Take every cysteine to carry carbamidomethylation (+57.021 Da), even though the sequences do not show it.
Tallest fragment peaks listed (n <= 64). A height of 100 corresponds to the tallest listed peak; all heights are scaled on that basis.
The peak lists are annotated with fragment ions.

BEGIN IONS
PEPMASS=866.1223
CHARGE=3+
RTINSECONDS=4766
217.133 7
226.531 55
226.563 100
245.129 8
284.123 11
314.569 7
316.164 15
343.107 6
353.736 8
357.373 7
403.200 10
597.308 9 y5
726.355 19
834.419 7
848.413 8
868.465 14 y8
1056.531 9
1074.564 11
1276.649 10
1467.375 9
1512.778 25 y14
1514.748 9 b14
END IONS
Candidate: ISPFAIAQQQPGEFTIASIAHQNK
Match confidence: low
Observed mass: 2595.345 Da

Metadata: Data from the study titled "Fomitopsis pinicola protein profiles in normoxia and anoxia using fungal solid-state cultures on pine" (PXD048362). Taxon: Fomitopsis pinicola. For digestion, trypsin was used. The instrument was Orbitrap Exploris 480.